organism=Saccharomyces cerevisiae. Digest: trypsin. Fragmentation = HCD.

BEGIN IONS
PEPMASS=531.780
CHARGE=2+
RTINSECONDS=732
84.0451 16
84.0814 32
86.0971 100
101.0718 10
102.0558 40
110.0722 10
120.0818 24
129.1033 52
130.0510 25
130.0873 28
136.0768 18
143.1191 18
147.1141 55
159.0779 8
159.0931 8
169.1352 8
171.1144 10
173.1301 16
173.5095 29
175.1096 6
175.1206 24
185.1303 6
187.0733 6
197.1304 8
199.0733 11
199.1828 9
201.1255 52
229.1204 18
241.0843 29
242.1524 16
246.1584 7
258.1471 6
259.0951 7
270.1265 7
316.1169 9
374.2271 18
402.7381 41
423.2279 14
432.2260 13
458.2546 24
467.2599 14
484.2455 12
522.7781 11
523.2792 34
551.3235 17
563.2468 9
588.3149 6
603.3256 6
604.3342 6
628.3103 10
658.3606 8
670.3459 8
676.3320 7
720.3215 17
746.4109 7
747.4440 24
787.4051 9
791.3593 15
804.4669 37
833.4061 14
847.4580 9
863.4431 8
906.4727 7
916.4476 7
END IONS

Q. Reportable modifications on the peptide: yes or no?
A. Yes, list acetylation on the N-terminus.

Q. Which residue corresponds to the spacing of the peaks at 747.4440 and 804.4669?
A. Observed 57.0229, residue mass 57.0215, matched to glycine (G).

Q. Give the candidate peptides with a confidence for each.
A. {"[+42.0106]-SEGPVKFEK": "99%"}

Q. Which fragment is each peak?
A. y1 +K at 147.11; y3 +FE at 423.23; y4 +K at 551.32; y6 +PV at 747.44; y6^2+ at 374.23; y7 +G at 804.47; y7^2+ at 402.74; y8^2+ +E at 467.26; b1 +[+42.0106]-S at 130.05; b2 +E at 259.10; b3 +G at 316.12; b7 at 787.41; b8 +E at 916.45; y1-H2O at 129.10; y1-NH3 at 130.09; y2-H2O at 258.15; y8-H2O^2+ at 458.25; b2-H2O at 241.08; a1 at 102.06; prec-H2O^2+ at 522.78; imm E-H2O at 84.05; imm K-NH3 at 84.08; imm F at 120.08

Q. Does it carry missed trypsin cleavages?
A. Missed after K6; count 1.